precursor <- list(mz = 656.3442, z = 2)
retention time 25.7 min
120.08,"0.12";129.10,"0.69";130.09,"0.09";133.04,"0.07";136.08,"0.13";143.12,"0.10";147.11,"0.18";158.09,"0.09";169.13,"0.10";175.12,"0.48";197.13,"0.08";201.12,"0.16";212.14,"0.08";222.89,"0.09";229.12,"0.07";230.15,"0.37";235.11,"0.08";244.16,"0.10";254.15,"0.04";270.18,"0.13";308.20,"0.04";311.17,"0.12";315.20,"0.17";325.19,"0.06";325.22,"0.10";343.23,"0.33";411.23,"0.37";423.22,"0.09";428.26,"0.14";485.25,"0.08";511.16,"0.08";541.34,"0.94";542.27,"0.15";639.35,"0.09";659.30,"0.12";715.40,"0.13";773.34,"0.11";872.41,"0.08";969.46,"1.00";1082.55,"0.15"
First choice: TKIPVNPEEER
Probability: 99%
Next best: none
Modified residues: none; Molecular formula: C56H94N16O20; Observed mass: 1310.674 Da; Stretches of unproven order: T1-K2, P7-E10
Annotated peaks: 158.09 (y1-NH3), 175.12 (y1), 212.14 (b2-H2O), 230.15 (b2), 270.18 (b5++), 311.17 (internal-PVN), 325.22 (b3-H2O), 343.23 (b3), 659.30 (y5), 773.34 (y6), 872.41 (y7), 969.46 (y8), 1082.55 (y9)

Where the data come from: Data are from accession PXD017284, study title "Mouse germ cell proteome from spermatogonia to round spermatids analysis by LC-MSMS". Organism of origin: Mus musculus. Conditions of this sample: material: male germ cells; fraction: fraction 1. The peptides result from digestion with trypsin. Acquisition: HCD on Q Exactive HF.